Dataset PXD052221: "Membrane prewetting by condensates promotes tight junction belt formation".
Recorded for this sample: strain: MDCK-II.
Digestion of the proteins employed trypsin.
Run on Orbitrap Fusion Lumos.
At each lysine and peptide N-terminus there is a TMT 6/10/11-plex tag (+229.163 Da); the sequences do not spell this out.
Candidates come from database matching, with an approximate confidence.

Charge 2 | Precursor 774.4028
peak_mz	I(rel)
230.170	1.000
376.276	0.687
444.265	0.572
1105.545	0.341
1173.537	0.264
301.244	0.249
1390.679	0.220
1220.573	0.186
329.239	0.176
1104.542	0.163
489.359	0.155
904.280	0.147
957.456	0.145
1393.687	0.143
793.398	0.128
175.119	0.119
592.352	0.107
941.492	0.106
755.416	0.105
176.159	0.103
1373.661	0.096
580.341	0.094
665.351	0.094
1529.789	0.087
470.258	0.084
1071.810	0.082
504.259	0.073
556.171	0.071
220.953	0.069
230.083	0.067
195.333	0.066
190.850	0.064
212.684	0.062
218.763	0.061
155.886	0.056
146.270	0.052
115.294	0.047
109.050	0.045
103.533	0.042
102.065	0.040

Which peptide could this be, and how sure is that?
VDYGEYTDK
How sure: 99%
Close rivals: -

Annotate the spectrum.
376.276 y1 | 592.352 y3 | 755.416 y4 | 941.492 y6 | 1104.542 y7 | 329.239 b1 | 444.265 b2 | 793.398 b5 | 301.244 a1 | 230.170 tag ion

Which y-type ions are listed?
y1, y3, y4, y6 and y7.

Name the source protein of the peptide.
Single-stranded DNA-binding protein, mitochondrial (SSBP1, A0A8P0PIZ5), residues 114 to 122.

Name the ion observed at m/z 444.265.
The ion at m/z 444.265 is b2, corresponding to the first 2 residues (VD), charge 1+.

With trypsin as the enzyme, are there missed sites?
No.